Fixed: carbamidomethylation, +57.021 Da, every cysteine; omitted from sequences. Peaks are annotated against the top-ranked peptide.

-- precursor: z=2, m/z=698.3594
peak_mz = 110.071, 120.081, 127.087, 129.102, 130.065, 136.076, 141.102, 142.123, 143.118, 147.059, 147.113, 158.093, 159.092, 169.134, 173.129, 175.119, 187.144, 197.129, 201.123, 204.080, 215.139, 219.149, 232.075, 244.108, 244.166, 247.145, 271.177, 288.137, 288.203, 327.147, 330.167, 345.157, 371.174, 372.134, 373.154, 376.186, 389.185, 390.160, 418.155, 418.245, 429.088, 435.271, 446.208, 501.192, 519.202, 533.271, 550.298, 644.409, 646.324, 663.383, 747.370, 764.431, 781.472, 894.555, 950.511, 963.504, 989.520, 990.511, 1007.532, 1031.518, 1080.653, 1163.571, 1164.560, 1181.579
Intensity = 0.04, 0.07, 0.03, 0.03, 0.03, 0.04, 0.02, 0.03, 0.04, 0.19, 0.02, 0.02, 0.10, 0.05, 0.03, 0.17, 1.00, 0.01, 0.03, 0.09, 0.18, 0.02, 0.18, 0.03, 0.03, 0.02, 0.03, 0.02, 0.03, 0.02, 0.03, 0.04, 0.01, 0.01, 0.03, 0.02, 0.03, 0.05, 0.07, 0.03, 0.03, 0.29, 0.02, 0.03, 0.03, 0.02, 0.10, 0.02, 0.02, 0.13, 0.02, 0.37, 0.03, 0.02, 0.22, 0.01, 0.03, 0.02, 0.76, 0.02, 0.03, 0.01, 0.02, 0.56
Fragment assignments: y1 = 175.119, y2 = 288.203, y3 = 435.271, y4 = 550.298, y5 = 663.383, y6 = 764.431, y7 = 950.511, y8 = 1007.532, b3 = 389.185, b4 = 446.208, y1-NH3 = 158.093, y2-NH3 = 271.177, y3-NH3 = 418.245, y4-NH3 = 533.271, y8-H2O = 989.520, y8-NH3 = 990.511, b3-H2O = 371.174, internal TL-CO = 187.144, internal TL-H2O = 197.129, internal TL = 215.139, internal GW = 244.108, internal WT = 288.137, internal GWT-H2O = 327.147, internal TLD = 330.167, internal GWT = 345.157, internal LDF = 376.186, imm F = 120.081, imm W = 159.092
Ranking:
1) [Carbamyl]-TIMGWTLDFLR - 99%
Elemental formula: C64H98N16O17S | Share of listed intensity explained: 66% | Bond coverage: 8 of 10 | Protein's organism: Homo sapiens | Neutral mass: 1394.704 Da

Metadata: organism=Homo sapiens. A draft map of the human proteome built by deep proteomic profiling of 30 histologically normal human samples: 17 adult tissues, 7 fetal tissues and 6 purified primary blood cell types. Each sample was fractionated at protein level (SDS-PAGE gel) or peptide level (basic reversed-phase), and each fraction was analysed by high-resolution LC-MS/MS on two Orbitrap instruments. Sample conditions: clinical group: histologically normal; time: fetal; material: testis; extract: SDS-PAGE gel protein fractionation; method: gel fractionation, LTQ Orbitrap Velos; fraction: 22. The enzyme used for digestion was trypsin. Fragmentation technique: HCD.